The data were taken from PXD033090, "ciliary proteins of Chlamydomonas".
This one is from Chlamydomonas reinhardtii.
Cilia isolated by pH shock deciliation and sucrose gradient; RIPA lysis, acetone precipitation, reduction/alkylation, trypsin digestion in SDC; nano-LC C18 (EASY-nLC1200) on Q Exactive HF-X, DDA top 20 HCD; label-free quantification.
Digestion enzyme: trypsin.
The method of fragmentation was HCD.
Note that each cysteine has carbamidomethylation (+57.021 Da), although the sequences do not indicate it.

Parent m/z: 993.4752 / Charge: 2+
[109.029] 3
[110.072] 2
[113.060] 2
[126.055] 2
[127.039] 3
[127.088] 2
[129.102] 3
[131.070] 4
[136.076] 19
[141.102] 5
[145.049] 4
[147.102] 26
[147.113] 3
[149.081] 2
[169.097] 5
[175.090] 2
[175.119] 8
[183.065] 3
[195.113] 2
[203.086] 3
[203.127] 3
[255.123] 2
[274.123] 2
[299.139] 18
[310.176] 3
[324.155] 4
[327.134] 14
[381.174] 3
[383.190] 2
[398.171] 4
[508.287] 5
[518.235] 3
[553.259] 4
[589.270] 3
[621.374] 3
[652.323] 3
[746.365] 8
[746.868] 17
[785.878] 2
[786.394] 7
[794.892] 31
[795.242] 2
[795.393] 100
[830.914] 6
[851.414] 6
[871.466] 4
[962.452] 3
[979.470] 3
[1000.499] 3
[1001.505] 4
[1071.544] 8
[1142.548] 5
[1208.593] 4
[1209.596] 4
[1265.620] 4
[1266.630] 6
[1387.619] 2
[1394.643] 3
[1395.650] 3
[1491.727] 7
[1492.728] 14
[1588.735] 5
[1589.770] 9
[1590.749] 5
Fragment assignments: 175.119: y1 +R | 508.287: y4 +GYI | 621.374: y5 +L | 871.466: y7 +SY | 1000.499: y8 +E | 1071.544: y9 +A | 1208.593: y10 +H | 1265.620: y11 +G | 1491.727: y13 +PE | 746.365: y13 2+ | 794.892: y14 2+ +P | 327.134: b2 +YY | 398.171: b3 +A | 785.878: y14-H2O 2+ | 299.139: a2 | 324.155: internal-PPE | 381.174: internal-PPEG | 518.235: internal-PPEGH | 589.270: internal-PPEGHA | 110.072: imm H | 136.076: imm Y | 1209.596: y10 isotope
Candidate: YYAPPEGHAESYLGYIR
Estimated confidence: 99%
Molecular formula: C93H128N22O27
Mass error: +2.0 ppm
Explained intensity: 35%
Cleavages seen: 11 of 16
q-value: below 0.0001
From protein: Dynein axonemal heavy chain 7 (CHLRE_05g244250v5, A0A2K3DSC5)
Protein's organism: Chlamydomonas reinhardtii
Residues whose order the peaks leave open: P5-E6, S11-Y12, G14-I16